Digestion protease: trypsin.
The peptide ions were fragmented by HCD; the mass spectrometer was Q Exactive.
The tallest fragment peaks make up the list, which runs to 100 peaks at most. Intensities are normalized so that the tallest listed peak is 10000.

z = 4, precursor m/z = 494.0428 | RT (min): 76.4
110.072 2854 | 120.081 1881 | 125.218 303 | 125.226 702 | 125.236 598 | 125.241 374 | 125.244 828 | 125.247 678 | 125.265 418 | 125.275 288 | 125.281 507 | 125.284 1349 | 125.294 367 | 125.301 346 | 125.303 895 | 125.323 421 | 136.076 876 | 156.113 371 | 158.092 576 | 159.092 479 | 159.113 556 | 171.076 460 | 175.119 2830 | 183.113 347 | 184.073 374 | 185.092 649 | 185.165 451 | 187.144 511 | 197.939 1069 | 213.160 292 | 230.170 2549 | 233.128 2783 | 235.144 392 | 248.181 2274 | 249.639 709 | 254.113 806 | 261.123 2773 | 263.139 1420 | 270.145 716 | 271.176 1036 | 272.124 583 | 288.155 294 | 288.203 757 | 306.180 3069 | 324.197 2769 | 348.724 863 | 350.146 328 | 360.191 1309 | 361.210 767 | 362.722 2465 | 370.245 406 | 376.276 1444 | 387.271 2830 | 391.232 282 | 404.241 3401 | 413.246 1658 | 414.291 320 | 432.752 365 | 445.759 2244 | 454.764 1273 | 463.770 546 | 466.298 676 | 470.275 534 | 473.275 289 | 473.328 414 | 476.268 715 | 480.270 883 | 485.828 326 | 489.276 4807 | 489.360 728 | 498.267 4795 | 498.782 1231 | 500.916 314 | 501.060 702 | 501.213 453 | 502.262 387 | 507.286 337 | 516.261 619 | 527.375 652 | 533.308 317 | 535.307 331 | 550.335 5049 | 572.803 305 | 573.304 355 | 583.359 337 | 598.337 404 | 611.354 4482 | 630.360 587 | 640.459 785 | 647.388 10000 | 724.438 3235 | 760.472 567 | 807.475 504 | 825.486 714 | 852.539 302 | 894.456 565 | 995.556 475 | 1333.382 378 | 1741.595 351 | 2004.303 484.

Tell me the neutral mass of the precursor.
1972.142 Da, found by subtracting 1.00728 from the m/z and multiplying the difference by 4.

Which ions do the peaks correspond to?
y1 +R = 175.119, y2 +L = 288.203, y3 +V = 387.271, y4 +Y = 550.335, y5 +P = 647.388, y5++ = 324.197, y6 +L = 760.472, b1 +[TMT6plex]-M = 361.210, b2 +H = 498.267, b2++ = 249.639, b3 +L = 611.354, b3++ = 306.180, b4 +L = 724.438, b4++ = 362.722, b5 +T = 825.486, b5++ = 413.246, b6++ +T = 463.770, b7++ +S = 507.286, y1-NH3 = 158.092, y2-NH3 = 271.176, y3-NH3 = 370.245, y4-NH3 = 533.308, y5-NH3 = 630.360, b5-H2O = 807.475, b5-H2O++ = 404.241, b6-H2O++ = 454.764, b7-H2O = 995.556, b9-H2O++ = 598.337, a2 = 470.275, a3 = 583.359, internal VL-CO = 185.165, internal VL = 213.160, internal PY-CO = 233.128, internal YV-CO = 235.144, internal PY = 261.123, internal YV = 263.139, internal TSV-H2O = 270.145, internal TSV = 288.155, internal PYV = 360.191, internal LPYV = 473.275, immonium H = 110.072, immonium Y = 136.076, cleaved tag = 230.170

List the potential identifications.
[TMT6plex]-MHLLTTSVTLPYVLR
Match confidence: 99%

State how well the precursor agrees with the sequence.
Referenced to the computed m/z of 494.0418, the error is +1.9 ppm.

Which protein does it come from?
Fibrinogen gamma chain (fgg, A0A8C4YWD2), residues 251 to 265 (other genes whose proteins hold it: 2).

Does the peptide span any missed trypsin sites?
There are none.